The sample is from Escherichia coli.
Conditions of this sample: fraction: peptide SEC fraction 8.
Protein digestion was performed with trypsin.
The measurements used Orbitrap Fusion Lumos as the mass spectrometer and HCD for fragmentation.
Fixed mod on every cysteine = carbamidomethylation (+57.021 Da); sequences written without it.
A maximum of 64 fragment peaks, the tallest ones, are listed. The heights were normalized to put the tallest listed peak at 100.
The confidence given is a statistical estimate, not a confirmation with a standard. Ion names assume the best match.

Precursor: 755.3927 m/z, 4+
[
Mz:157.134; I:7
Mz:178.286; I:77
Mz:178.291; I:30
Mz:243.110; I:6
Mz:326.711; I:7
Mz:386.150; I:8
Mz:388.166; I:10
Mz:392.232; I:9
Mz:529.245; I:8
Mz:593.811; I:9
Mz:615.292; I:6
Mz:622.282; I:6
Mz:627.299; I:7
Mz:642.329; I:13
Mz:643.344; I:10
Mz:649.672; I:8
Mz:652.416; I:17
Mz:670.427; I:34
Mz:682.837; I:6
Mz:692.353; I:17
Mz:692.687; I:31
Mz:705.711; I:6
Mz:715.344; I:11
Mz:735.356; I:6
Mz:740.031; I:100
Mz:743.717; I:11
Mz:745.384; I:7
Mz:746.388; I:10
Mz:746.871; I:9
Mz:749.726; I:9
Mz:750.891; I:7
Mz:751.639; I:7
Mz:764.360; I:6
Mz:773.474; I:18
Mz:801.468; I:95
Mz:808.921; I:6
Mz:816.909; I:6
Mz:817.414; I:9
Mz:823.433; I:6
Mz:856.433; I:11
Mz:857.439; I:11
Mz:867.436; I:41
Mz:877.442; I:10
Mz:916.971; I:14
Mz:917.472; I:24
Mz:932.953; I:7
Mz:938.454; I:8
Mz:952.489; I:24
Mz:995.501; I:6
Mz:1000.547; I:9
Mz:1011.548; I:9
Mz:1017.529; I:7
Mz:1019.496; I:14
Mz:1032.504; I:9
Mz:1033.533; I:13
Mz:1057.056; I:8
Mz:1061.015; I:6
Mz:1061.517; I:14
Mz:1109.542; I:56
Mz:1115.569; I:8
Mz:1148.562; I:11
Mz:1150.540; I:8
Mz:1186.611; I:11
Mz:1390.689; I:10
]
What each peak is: 326.71 b6-H2O²⁺ | 386.15 int. PGCA | 388.17 int. GCAV | 392.23 b7-H2O²⁺ | 593.81 b11²⁺ | 627.30 y5 | 643.34 b12²⁺ | 652.42 b6-H2O | 670.43 b6 | 740.03 y20³⁺ | 745.38 y13²⁺ | 750.89 precursor-H2O⁴⁺ | 764.36 y6 | 773.47 a7 | 801.47 b7 | 816.91 y14²⁺ | 817.41 y14²⁺ iso1 | 867.44 y15²⁺ | 877.44 y7 | 916.97 y16²⁺ | 917.47 y16²⁺ iso1 | 952.49 y17²⁺ | 1032.50 y18²⁺ | 1033.53 y9 | 1061.02 y19²⁺ | 1061.52 y19²⁺ iso1 | 1109.54 y20²⁺ | 1115.57 b10 | 1148.56 y10 | 1186.61 b11 | 1390.69 y12
Leading candidate: RILLSSMPGCAVTE(+14.02)VEIDGVLHEYSTK [0.85] / none of these [0.15]
Modifications: methylation on E14; Mass error: +7.1 ppm; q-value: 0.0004; Organism: Escherichia coli